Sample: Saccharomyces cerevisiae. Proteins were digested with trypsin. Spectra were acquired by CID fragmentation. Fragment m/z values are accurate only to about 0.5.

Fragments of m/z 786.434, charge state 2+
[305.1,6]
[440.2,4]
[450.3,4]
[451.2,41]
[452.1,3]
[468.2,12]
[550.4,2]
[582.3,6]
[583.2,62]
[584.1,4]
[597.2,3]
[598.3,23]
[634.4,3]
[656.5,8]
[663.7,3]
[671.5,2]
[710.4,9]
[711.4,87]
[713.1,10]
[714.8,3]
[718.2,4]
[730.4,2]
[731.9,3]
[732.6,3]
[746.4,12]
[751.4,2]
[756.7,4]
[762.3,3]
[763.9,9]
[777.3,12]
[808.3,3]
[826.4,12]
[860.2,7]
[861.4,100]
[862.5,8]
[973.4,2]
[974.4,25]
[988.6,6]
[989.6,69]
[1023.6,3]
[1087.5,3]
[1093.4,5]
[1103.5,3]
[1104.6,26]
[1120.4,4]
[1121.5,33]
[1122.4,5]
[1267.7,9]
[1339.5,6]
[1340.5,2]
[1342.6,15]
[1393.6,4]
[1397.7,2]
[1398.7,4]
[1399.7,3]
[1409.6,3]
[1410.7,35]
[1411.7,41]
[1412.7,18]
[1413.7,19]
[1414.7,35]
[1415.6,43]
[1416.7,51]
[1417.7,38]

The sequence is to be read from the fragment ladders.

From precursor m/z 786.434 and charge 2+, the neutral mass comes to 1570.853 Da.

Here is the y series, read from the C-terminus and starting from water plus a proton (19.018):
y1 451.2: +432.2 = K(+304.21)
y2 598.3: +147.1 = F
y3 711.4: +113.1 = L/I
y4 826.4: +115.0 = D
y5 989.6: +163.2 = Y
y6 1104.6: +115.0 = D
Mass difference, last y ion to MH+: 467.3 = Y with the terminal +304.21

b ladder (N-terminus first), start = proton (1.007):
b1 468.2: +467.2 = Y with the terminal +304.21
b2 583.2: +115.0 = D
b3 746.4: +163.2 = Y
b4 861.4: +115.0 = D
b5 974.4: +113.0 = L/I
b6 1121.5: +147.1 = F
Between the last b ion and the whole peptide (MH+ - H2O): 432.4 = K(+304.21)

Match: [iTRAQ8plex]-YDYDLFK[iTRAQ8plex], calculated mass 1570.849 Da. Caveat: nothing in these steps tells L from I.

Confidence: high
Identified fragments: {"a1": 440.2, "y1": 451.2, "y1 isotope": 452.1, "b1": 468.2, "b2": 583.2, "b2 isotope": 584.1, "y2": 598.3, "y3": 711.4, "b3": 746.4, "precursor-H2O++": 777.3, "y4": 826.4, "b4": 861.4, "b4 isotope": 862.5, "b5": 974.4, "y5": 989.6, "y6-NH3": 1087.5, "b6-H2O": 1103.5, "y6": 1104.6, "b6": 1121.5, "b6 isotope": 1122.4}